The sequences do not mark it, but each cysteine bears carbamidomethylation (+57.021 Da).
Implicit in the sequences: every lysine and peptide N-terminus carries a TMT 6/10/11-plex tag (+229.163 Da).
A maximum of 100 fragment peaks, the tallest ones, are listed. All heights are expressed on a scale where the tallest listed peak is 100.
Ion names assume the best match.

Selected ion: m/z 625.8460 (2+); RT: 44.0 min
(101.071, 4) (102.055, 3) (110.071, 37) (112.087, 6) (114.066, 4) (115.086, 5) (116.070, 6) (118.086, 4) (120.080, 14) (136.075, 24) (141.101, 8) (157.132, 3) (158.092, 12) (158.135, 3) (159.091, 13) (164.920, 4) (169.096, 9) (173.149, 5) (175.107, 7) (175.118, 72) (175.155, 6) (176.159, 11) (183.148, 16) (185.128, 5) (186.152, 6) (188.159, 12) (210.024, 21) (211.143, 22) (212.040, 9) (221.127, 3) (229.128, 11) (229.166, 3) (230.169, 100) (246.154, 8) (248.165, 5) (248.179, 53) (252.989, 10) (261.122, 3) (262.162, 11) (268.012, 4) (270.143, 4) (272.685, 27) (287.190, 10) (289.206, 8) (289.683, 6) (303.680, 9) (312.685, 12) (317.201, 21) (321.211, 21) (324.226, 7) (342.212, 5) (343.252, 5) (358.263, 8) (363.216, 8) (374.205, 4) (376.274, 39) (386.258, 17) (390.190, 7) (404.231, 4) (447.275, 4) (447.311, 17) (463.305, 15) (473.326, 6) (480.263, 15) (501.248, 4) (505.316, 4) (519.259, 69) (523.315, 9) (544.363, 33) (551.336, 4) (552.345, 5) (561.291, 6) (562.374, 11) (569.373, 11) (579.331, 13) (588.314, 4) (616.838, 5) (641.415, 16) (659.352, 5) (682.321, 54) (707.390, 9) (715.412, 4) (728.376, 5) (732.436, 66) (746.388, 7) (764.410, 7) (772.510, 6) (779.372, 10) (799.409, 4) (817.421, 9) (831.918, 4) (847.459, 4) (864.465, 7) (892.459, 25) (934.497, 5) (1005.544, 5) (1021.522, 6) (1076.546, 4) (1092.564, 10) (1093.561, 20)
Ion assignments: 175.118 y1+, 246.154 y2+, 569.373 y5+, 732.436 y6+, 847.459 y7+, 934.497 y8+, 317.201 b1+, 404.231 b2+, 519.259 b3+, 682.321 b4+, 779.372 b5+, 892.459 b6+, 1005.544 b7+, 158.092 y1-NH3+, 229.128 y2-NH3+, 342.212 y3-NH3+, 552.345 y5-NH3+, 715.412 y6-NH3+, 501.248 b3-H2O+, 289.206 a1+, 864.465 a6+, 616.838 p-H2O++, 324.226 PLI internal, 374.205 YPL internal, 112.087 imm. R-NH3, 136.075 imm. Y, 230.169 intact tag
Rank 1: SSDYPLIAR
Conf.: 99%
Elemental formula: C53[13C]4H92N13[15N]O17; Explained intensity: 43%; Source protein: Ras association domain-containing protein 2 (Rassf2, Q8BMS9); Order not fixed by the main ion series: none

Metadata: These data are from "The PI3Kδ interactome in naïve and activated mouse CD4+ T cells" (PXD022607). The sample is from Mus musculus. Cleaved with trypsin. Instrument = Q Exactive Plus; fragmentation = HCD.